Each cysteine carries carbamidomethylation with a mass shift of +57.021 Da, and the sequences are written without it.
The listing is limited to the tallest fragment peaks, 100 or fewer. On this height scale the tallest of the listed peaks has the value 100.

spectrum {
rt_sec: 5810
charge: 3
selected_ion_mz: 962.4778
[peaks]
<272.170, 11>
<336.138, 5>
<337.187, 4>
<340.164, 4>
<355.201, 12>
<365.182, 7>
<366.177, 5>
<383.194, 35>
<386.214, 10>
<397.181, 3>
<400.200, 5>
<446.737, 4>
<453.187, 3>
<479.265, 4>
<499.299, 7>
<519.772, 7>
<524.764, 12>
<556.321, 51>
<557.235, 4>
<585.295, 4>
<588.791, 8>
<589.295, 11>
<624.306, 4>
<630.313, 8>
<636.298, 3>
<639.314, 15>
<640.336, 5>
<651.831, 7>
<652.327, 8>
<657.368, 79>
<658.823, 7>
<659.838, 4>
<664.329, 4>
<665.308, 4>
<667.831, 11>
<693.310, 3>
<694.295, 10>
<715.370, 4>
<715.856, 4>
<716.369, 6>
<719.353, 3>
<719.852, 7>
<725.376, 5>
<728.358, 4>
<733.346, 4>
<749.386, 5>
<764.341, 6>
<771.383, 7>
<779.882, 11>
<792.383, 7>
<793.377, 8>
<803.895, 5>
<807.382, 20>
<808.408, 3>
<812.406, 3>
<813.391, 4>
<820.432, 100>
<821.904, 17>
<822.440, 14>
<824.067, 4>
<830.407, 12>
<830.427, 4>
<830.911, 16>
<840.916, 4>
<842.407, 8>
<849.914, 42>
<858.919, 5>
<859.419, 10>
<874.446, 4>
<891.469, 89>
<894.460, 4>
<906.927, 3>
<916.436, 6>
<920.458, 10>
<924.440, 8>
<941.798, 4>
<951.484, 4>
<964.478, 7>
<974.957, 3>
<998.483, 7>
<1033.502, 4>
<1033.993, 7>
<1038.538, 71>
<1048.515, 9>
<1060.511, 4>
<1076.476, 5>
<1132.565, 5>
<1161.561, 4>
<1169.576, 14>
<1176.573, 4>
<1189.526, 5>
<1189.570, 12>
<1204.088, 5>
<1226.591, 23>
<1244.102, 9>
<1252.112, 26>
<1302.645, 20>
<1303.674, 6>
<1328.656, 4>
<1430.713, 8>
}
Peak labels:
m/z 272.170: y2+ +PR
m/z 386.214: y3+ +N
m/z 499.299: y4+ +L
m/z 556.321: y5+ +G
m/z 657.368: y6+ +T
m/z 820.432: y7+ +Y
m/z 891.469: y8+ +A
m/z 1038.538: y9+ +F
m/z 519.772: y9++
m/z 1169.576: y10+ +M
m/z 585.295: y10++
m/z 1226.591: y11+ +G
m/z 664.329: y12++ +T
m/z 728.358: y13++ +Q
m/z 792.383: y14++ +Q
m/z 1252.112: y22++
m/z 383.194: b4+
m/z 624.306: b7+ +PGS
m/z 1076.476: b10+ +WEH
m/z 1189.570: b11+ +I
m/z 1302.645: b12+ +I
m/z 651.831: b12++
m/z 1430.713: b13+ +Q
m/z 715.856: b13++
m/z 779.882: b14++ +Q
m/z 830.407: b15++ +T
m/z 858.919: b16++ +G
m/z 924.440: b17++ +M
m/z 1033.502: b19++ +FA
m/z 640.336: y6-NH3+
m/z 874.446: y8-NH3+
m/z 719.353: y13-H2O++
m/z 719.852: y13-NH3++
m/z 365.182: b4-H2O+
m/z 771.383: b14-NH3++
m/z 821.904: b15-NH3++
m/z 849.914: b16-H2O++
m/z 1161.561: a11+
m/z 336.138: internal GMF
m/z 453.187: internal WEH
m/z 557.235: internal PGSWE
m/z 694.295: internal PGSWEH
m/z 652.327: b12++ iso1
m/z 830.911: b15++ iso1
m/z 859.419: b16++ iso1
Putative IDs: {"[-17.0265]-QLGTPGSWEHIIQQTGMFAYTGLNPR": "99%"}
Mods: cyclisation to pyroglutamate on the N-terminus
Calculated monoisotopic mass: 2884.3966 Da
Precursor neutral mass: 2884.412 Da
Order not fixed by the main ion series: Q1-T4, P5-S7, W8-H10, P25-R26

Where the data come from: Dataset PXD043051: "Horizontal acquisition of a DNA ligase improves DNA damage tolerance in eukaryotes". Sampled organism(s): Adineta vaga. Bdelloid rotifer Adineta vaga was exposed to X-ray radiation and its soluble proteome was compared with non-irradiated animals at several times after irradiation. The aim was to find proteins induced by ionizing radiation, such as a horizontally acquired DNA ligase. Experimental condition: material: whole animal soluble protein extract. Digest: trypsin. Instrument used: timsTOF Pro.